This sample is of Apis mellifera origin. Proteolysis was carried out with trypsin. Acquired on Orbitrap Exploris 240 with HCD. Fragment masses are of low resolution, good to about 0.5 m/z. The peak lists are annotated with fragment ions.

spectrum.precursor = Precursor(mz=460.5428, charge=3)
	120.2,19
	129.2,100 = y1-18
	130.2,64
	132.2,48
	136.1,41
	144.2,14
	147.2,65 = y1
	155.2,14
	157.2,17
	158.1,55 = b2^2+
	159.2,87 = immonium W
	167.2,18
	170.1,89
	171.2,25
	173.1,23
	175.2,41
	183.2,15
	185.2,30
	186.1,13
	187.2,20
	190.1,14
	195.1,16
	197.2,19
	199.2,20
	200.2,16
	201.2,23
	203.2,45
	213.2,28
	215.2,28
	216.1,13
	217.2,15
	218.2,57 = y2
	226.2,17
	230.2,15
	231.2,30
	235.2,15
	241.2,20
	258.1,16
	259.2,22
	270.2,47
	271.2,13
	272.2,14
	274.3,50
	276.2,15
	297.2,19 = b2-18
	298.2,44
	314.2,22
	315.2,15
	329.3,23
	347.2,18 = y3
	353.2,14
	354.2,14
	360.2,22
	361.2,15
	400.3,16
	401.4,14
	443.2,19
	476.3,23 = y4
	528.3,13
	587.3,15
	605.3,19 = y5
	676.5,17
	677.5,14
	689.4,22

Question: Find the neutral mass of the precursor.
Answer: 1378.607 Da; that is (m/z − 1.00728) times 3.

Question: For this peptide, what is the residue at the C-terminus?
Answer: K = lysine.

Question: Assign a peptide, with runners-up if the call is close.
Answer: WKPDM(+15.99)TEEEAK
Estimated confidence: near certain

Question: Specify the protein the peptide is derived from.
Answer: Proteasome subunit beta (408353, A0A7M7R2D4), residues 181 to 191.

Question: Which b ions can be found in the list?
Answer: b2.

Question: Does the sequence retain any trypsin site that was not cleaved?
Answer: Missed cleavages: none.